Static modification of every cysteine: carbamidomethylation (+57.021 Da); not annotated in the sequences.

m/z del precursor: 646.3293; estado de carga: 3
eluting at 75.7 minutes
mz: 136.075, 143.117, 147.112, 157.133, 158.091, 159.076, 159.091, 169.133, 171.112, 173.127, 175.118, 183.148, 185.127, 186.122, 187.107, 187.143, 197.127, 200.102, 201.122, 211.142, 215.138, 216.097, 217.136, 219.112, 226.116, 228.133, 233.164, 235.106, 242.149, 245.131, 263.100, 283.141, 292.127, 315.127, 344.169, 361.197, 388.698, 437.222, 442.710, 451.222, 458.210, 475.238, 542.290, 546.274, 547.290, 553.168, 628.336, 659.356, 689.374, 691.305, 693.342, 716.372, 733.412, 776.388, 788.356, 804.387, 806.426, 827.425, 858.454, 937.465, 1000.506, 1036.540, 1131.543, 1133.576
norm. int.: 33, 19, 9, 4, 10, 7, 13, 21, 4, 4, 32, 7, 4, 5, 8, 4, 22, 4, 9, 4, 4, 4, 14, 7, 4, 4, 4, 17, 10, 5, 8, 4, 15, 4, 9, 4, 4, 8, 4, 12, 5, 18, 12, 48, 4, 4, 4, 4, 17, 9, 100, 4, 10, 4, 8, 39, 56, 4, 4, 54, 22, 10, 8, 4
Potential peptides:
- DFNKEGLPVMIFANWR, probability 0.99
Modifications: none | Chemical formula: C90H133N23O23S | Protein match: Acetyl-coa carboxylase (ACC1, B7G7S4) | Position in protein: 1823-1838 | Organism: Phaeodactylum tricornutum
Peak annotations: y1+ at 175.118, y2+ at 361.197, y3+ at 475.238, y4+ at 546.274, y5+ at 693.342, y6+ at 806.426, y7+ at 937.465, y8+ at 1036.540, y9+ at 1133.576, b2+ at 263.100, b6+ at 691.305, b7+ at 804.387, b8++ at 451.222, b9+ at 1000.506, b10+ at 1131.543, y1-NH3+ at 158.091, y2-NH3+ at 344.169, y3-NH3+ at 458.210, b8-NH3++ at 442.710, a2+ at 235.106, a7+ at 776.388, internal GL-CO at 143.117, internal PV-CO at 169.133, internal GL at 171.112, internal LP-CO at 183.148, internal PV at 197.127, internal LP at 211.142, internal MI-CO at 217.136, internal FA at 219.112, internal MI at 245.131, internal PVMIFA at 659.356, W immonium at 159.091

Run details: Origin (species): Phaeodactylum tricornutum. Conditions of this sample: material: cells. Proteins were proteolysed with trypsin. Run on Q Exactive Plus.